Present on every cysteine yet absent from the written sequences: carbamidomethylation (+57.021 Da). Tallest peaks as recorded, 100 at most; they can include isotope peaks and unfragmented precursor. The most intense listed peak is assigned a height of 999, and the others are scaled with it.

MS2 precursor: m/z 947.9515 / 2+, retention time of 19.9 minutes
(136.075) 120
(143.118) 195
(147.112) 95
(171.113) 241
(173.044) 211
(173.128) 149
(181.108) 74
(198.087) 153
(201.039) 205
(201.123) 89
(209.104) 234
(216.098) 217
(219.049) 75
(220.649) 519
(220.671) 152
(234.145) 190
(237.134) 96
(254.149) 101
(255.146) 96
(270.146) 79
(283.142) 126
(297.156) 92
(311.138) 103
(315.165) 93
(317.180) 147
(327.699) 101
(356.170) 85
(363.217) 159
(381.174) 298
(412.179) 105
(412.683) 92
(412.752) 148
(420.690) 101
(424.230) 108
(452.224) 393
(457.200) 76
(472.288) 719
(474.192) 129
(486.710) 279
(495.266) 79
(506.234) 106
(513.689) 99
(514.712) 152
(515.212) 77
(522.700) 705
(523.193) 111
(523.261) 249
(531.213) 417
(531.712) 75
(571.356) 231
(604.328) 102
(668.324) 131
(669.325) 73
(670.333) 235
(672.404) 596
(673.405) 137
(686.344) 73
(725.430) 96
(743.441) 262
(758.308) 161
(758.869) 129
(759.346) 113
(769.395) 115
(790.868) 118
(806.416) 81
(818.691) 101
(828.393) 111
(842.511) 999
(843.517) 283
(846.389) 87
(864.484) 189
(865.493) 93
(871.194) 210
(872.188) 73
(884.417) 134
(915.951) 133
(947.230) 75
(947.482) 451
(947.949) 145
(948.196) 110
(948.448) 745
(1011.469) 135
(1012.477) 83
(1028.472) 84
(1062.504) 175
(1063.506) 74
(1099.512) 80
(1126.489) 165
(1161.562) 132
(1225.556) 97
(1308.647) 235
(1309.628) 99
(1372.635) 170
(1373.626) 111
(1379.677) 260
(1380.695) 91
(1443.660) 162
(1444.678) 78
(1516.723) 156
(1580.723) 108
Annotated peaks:
ion	m/z
y1	147.112
y2	234.145
y3	381.174
y6	668.324
y10	1011.469
y10²⁺	506.234
y11	1126.489
y12	1225.556
y13	1372.635
y14	1443.660
y15	1580.723
y15²⁺	790.868
b2	216.098
b3	315.165
b4	452.224
b5	523.261
b6	670.333
b7	769.395
b8	884.417
b10	1028.472
b11	1099.512
y3-CH4SO	317.180
y6-CH4SO	604.328
y11-CH4SO	1062.504
y12-CH4SO	1161.562
y14-CH4SO	1379.677
y15-CH4SO	1516.723
y15-CH4SO²⁺	758.869
b2-H2O	198.087
b3-H2O	297.156
a4	424.230
a5	495.266
parent-CH4SO²⁺	915.951
parent²⁺	947.949
int HAF	356.170
y6 isotope	669.325
y10 isotope	1012.477
y11-CH4SO isotope	1063.506
Candidate: NTVHAFVDSGAQSSIM[Oxidation]SK
P(correct): 0.99
Other possibilities: nothing close
Elemental formula: C79H127N23O29S
Bonds covered: 13 of 17
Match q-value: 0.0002
Source protein: DNA damage-inducible protein 1, putative (PF3D7_1409300, Q8IM03)
Taxon: Plasmodium falciparum
Residues the ladder does not order: N1-T2, S9-G10, S13-I15

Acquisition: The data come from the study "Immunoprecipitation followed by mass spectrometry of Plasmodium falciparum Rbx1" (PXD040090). Source species: Plasmodium falciparum 3D7. Recorded for this sample: treatment: Myc-Trap immunoprecipitation; extract: anti-Myc immunoprecipitate eluate. Proteolysis: trypsin. Fragment spectra were generated by HCD and measured on Q Exactive HF.